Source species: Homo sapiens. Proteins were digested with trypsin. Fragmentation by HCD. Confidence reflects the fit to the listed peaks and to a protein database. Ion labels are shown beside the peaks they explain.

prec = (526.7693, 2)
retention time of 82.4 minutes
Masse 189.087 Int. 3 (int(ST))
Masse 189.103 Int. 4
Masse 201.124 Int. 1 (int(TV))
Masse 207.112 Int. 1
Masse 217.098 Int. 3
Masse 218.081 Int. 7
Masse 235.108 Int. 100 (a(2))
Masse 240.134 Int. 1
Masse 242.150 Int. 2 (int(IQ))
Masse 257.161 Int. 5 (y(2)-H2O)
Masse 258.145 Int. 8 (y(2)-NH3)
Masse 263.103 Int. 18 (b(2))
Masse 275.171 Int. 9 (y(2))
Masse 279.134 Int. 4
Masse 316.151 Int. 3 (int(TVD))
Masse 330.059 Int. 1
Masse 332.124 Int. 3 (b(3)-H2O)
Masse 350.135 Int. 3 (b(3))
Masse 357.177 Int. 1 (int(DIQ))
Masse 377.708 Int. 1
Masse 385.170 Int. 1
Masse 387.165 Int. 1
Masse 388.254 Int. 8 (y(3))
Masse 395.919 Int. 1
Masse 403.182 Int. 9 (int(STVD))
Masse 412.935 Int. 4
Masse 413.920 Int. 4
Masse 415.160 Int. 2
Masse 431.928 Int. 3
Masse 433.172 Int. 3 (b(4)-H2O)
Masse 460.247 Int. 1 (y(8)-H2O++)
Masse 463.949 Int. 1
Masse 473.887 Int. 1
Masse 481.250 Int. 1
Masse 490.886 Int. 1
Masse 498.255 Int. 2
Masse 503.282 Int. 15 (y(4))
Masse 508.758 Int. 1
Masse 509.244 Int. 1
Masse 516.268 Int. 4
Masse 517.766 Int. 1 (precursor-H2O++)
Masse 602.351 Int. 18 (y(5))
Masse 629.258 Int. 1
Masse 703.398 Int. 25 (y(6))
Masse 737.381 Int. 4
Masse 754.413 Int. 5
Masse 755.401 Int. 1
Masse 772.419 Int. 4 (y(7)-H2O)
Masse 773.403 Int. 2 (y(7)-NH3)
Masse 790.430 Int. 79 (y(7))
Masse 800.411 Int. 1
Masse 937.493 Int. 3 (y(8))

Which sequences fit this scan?
N[Deamidated]FSTVDIQK
Posterior probability: 99%